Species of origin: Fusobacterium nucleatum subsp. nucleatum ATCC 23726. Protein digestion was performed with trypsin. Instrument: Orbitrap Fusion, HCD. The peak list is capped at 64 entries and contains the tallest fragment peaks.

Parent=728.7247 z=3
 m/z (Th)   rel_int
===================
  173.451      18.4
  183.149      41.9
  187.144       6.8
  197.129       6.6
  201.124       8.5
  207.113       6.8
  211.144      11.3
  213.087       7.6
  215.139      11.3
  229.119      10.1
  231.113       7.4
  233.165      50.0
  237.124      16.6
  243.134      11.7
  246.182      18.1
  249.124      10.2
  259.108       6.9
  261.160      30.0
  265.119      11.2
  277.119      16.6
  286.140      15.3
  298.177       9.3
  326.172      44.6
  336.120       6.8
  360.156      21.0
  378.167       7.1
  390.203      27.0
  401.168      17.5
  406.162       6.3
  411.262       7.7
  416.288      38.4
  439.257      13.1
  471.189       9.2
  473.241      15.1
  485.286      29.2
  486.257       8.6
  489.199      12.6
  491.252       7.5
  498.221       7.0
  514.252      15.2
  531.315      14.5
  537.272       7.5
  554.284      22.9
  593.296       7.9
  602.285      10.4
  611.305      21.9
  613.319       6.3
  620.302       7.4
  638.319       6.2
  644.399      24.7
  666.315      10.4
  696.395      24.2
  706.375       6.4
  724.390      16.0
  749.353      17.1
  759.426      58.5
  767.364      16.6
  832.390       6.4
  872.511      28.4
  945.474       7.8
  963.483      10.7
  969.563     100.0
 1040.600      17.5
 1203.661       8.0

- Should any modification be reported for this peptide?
  No, none.

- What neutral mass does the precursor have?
  From (m/z − 1.00728) × 3 we get 2183.152 Da.

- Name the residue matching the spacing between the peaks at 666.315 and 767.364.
  The distance between the peaks is 101.049, which fits the residue mass of threonine (T), 101.048.

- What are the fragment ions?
  y2 +VK: 246.182
y4 +GI: 416.288
y5 +D: 531.315
y6 +L: 644.399
y7 +D: 759.426
y8 +I: 872.511
y9 +P: 969.563
y9²⁺: 485.286
y10 +A: 1040.600
y11 +Y: 1203.661
b2 +FL: 261.160
b3 +E: 390.203
b4 +F: 537.272
b5 +E: 666.315
b6 +T: 767.364
b6-H2O: 749.353
b8-H2O: 963.483
a2: 233.165
a5: 638.319
internal-PI-CO: 183.149
internal-TI-CO: 187.144
internal-TI-H2O: 197.129
internal-ID-CO: 201.124
internal-PI: 211.144
internal-TI: 215.139
internal-ID: 229.119
internal-TY-CO: 237.124
internal-LE: 243.134
internal-EF-CO: 249.124
internal-EF-H2O: 259.108
internal-TY: 265.119
internal-EF: 277.119
internal-LDG: 286.140
internal-PID: 326.172
internal-FET-H2O: 360.156
internal-FET: 378.167
internal-DLDG: 401.168
internal-EFE: 406.162
internal-PIDL: 439.257
internal-FETI: 491.252
internal-PIDLD: 554.284
internal-PIDLDG: 611.305

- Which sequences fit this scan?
  FLEFETITYAPIDLDGIVK
Estimated confidence: 99%

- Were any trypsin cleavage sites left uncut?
  Zero.

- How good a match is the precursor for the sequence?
  m/z (calc) = 728.7207; error = +5.5 ppm.

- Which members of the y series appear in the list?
  y2, y4, y5, y6, y7, y8, y9, y10 and y11.

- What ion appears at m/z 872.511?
  You are looking at y8 at m/z 872.511, which corresponds to the last 8 residues (IDLDGIVK), charge 1+.